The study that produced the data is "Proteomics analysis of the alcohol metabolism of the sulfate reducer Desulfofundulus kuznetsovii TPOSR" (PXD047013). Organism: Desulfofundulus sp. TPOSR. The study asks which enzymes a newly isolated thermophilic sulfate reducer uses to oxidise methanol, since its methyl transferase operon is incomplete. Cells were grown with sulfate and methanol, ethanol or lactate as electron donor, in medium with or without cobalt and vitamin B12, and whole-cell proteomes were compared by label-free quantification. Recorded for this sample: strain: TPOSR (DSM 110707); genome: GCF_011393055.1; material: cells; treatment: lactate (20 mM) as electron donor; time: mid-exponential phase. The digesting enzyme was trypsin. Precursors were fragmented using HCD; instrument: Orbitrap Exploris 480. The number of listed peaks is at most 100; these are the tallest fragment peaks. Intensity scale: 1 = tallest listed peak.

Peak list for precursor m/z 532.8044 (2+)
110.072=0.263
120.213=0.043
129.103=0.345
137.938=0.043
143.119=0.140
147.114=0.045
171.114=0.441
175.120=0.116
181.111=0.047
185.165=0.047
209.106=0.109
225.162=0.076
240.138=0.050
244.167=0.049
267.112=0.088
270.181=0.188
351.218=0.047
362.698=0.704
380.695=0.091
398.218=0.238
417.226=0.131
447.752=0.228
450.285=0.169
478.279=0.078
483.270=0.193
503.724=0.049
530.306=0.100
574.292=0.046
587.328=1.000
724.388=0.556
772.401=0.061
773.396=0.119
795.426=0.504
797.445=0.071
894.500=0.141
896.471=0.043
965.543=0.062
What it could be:
1) VAVAHGLGNAR - very strong
Modified residues: none | Explained intensity: 80% | Bonds covered: 8 of 10 | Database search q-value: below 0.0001
Marked peaks: 110.07: immonium H, 143.12: a2, 171.11: b2, 175.12: y1, 181.11: internal-AH-28, 209.11: internal-AH, 270.18: b3, 362.70: y7(2+), 398.22: y8(2+), 417.23: y4, 447.75: y9(2+), 450.29: a5, 478.28: b5, 483.27: y10(2+), 530.31: y5, 587.33: y6, 724.39: y7, 795.43: y8, 894.50: y9, 965.54: y10